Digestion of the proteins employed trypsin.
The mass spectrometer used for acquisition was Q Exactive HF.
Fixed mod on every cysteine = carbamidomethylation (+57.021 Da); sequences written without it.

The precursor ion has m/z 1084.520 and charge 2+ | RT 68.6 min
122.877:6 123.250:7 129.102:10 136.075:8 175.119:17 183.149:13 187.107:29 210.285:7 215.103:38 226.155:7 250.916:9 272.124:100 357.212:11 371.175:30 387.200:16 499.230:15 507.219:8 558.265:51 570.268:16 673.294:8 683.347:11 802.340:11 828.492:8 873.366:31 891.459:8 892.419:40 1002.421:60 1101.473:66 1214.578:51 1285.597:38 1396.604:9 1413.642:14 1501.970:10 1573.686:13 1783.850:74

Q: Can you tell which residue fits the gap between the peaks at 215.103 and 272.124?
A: A residue mass of 57.021, that of glycine (G), matches the observed gap of 57.021.

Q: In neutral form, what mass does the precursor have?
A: 2167.025 Da, found by subtracting 1.00728 from the m/z and multiplying the difference by 2.

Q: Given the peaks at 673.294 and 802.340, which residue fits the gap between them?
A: Gap: 129.046 | Match: glutamate (E) | Residue mass: 129.043

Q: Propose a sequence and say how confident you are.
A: DVGLPLCQALVEAEDGNPDR
Probability: 0.99

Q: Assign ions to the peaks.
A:
  175.119 y1
  187.107 a2
  215.103 b2
  272.124 b3
  371.175 int. PLC
  387.200 y3
  499.230 int. PLCQ
  558.265 y5
  570.268 int. PLCQA
  673.294 y6
  802.340 y7
  873.366 y8
  892.419 y16^2
  1002.421 y9
  1101.473 y10
  1214.578 y11
  1285.597 y12
  1413.642 y13
  1573.686 y14
  1783.850 y16

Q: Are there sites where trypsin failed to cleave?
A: Count: 0.

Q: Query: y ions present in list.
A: y1, y3, y5, y6, y7, y8, y9, y10, y11, y12, y13, y14 and y16.

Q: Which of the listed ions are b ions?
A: b2 and b3.

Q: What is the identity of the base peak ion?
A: It is b3 at m/z 272.124: the first 3 residues (DVG), charge 1+.